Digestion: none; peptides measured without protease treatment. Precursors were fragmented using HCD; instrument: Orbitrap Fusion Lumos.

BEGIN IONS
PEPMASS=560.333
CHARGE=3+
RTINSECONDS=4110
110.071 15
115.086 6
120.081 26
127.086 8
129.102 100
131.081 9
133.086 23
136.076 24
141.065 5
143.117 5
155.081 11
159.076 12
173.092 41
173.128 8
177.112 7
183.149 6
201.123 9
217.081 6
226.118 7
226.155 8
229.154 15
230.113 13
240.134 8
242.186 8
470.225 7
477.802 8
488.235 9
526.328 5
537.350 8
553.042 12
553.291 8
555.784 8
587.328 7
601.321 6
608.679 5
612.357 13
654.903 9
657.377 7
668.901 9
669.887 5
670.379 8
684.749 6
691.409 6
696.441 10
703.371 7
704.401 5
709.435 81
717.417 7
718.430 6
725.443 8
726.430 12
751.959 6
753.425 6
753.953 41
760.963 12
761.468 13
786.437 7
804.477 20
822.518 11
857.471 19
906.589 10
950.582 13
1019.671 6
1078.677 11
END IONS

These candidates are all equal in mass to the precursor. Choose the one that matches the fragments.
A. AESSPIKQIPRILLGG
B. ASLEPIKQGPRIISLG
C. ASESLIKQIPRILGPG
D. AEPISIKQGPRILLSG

Option C: ASESLIKQIPRILGPG. Matched b and y ions by option: 3 for A, 3 for B, 17 for C and 1 for D.

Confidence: 99%
Ions assigned: 131.081: a2; 141.065: b2-H2O; 155.081: y2-H2O; 159.076: b2; 173.092: y2; 173.128: SL-CO internal; 201.123: SL internal; 217.081: SE internal; 230.113: y3; 242.186: IK internal; 470.225: b5-H2O; 488.235: b5; 537.350: PRILG internal; 601.321: b6; 612.357: b11(2+); 668.901: b12(2+); 696.441: y13(2+); 709.435: y7; 725.443: b13(2+); 751.959: y14-H2O(2+); 753.953: b14(2+); 760.963: y14(2+); 761.468: y14(2+) iso1; 804.477: y15(2+); 822.518: y8; 857.471: b8; 950.582: y9; 1078.677: y10